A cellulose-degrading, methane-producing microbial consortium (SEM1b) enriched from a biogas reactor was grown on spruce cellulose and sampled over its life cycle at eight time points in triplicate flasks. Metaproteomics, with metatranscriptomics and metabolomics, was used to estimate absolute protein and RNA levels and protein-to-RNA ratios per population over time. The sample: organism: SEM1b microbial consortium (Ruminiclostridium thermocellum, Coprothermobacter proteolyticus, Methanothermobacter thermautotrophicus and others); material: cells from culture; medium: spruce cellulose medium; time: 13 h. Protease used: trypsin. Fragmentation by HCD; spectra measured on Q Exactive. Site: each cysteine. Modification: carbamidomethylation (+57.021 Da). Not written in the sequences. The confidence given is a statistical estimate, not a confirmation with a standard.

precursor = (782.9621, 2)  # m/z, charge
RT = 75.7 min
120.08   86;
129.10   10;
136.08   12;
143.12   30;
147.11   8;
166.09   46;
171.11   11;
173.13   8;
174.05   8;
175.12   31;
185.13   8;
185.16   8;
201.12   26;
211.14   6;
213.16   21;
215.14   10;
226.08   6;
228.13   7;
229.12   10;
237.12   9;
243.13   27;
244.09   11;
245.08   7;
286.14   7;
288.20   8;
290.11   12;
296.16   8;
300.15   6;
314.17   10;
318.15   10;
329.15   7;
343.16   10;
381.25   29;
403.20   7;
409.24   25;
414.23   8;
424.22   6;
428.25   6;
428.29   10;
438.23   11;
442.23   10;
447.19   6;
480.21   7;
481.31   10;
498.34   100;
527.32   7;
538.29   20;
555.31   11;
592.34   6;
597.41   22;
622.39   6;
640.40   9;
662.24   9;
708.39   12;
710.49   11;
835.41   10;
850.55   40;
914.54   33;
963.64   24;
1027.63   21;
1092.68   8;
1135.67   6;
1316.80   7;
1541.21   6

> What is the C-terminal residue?
Arginine, symbol R.

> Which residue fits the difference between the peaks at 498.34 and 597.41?
The spacing comes out at 99.07. That corresponds to valine (V), residue mass 99.07.

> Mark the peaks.
  175.12 y1 +R
  288.20 y2 +I
  498.34 y4 +PI
  597.41 y5 +V
  710.49 y6 +I
  914.54 y8 +GM(ox)
  1027.63 y9 +L
  296.16 b3 +(pyro)-QLA
  409.24 b4 +L
  538.29 b5 +E
  708.39 b7 +LG
  481.31 y4-NH3
  850.55 y8-CH4SO
  963.64 y9-CH4SO
  1092.68 y10-CH4SO
  381.25 a4
  300.15 internal ELG
  314.17 internal ALE
  318.15 internal LGM(ox)
  447.19 internal ELGM(ox)

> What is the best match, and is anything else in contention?
* (pyro)-QLALELGM(ox)IVPIIR: 0.99

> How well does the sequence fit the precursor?
Against the calculated m/z of 782.9602, the error is +2.4 ppm.

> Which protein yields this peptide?
Flagellar biosynthesis protein FlhA (flhA, A3DCP4, Acetivibrio thermocellus), residues 374 to 387.

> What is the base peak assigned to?
m/z 498.34 represents y4, namely the last 4 residues (PIIR), charge 1+.

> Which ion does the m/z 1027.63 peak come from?
m/z 1027.63 is assigned as y9, that is, the last 9 residues (LGMIVPIIR), charge 1+.